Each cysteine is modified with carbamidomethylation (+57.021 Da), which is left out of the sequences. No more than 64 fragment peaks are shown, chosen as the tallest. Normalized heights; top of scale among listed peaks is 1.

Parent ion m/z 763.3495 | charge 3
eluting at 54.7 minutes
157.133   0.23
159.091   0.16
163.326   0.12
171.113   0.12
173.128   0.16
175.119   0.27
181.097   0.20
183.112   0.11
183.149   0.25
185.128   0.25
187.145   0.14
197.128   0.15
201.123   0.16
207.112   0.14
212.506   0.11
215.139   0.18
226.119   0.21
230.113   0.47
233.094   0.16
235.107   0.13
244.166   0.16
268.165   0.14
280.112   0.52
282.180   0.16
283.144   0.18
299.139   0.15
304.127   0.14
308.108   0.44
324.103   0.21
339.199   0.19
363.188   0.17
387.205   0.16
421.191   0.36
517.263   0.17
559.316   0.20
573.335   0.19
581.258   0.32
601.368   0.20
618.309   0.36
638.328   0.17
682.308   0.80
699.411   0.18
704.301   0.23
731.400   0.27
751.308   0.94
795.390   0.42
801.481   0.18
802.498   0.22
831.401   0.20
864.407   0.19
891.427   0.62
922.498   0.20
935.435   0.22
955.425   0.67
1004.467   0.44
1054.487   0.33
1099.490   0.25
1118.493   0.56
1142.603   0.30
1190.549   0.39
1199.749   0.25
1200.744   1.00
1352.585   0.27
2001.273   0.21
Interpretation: CFITN(deam)GGIASFYCITAM(ox)TDK with an M+1 precursor (prob. 90%)
Elemental formula: C99H151N23O33S3
Intensity explained: 44%
Backbone bonds with an ion: 11 of 19
Protein: Acyl-CoA dehydrogenase, C-terminal domain protein (ANACAC_01346, B0MCQ4)
Residues: 153-172
Taxon: Anaerostipes caccae
Precursor neutral mass: 2287.027 Da (M+1 peak)
Order not shown by the fragments: C1-F2, T4-G7, S10-F11, A16-M17, T18-K20
Ion assignments:
157.133   0.23 [unknown]
159.091   0.16 [unknown]
163.326   0.12 [unknown]
171.113   0.12 [unknown]
173.128   0.16 [unknown]
175.119   0.27 [unknown]
181.097   0.20 [unknown]
183.112   0.11 [unknown]
183.149   0.25 [unknown]
185.128   0.25 [unknown]
187.145   0.14 [unknown]
197.128   0.15 [unknown]
201.123   0.16 [unknown]
207.112   0.14 [unknown]
212.506   0.11 [unknown]
215.139   0.18 [unknown]
226.119   0.21 [unknown]
230.113   0.47 [unknown]
233.094   0.16 [unknown]
235.107   0.13 [unknown]
244.166   0.16 [unknown]
268.165   0.14 [unknown]
280.112   0.52 [a_2]
282.180   0.16 [unknown]
283.144   0.18 [unknown]
299.139   0.15 [unknown]
304.127   0.14 [unknown]
308.108   0.44 [b_2]
324.103   0.21 [unknown]
339.199   0.19 [unknown]
363.188   0.17 [y_3]
387.205   0.16 [unknown]
421.191   0.36 [b_3]
517.263   0.17 [y_5-CH4SO]
559.316   0.20 [unknown]
573.335   0.19 [unknown]
581.258   0.32 [y_5]
601.368   0.20 [unknown]
618.309   0.36 [y_6-CH4SO]
638.328   0.17 [unknown]
682.308   0.80 [y_6]
699.411   0.18 [unknown]
704.301   0.23 [unknown]
731.400   0.27 [unknown]
751.308   0.94 [b_7]
795.390   0.42 [y_7]
801.481   0.18 [unknown]
802.498   0.22 [unknown]
831.401   0.20 [unknown]
864.407   0.19 [b_8]
891.427   0.62 [y_8-CH4SO]
922.498   0.20 [unknown]
935.435   0.22 [b_9]
955.425   0.67 [y_8]
1004.467   0.44 [b_10-H2O]
1054.487   0.33 [y_9-CH4SO]
1099.490   0.25 [unknown]
1118.493   0.56 [y_9]
1142.603   0.30 [unknown]
1190.549   0.39 [unknown]
1199.749   0.25 [unknown]
1200.744   1.00 [unknown]
1352.585   0.27 [y_11]
2001.273   0.21 [unknown]

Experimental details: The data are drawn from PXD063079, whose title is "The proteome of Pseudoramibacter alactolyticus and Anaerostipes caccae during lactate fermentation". Species in the dataset: Anaerostipes caccae and Pseudoramibacter alactolyticus. The sample: material: cells; time: mid-exponential phase. Proteins were cut into peptides with trypsin. The measurements used Q Exactive as the mass spectrometer and HCD for fragmentation.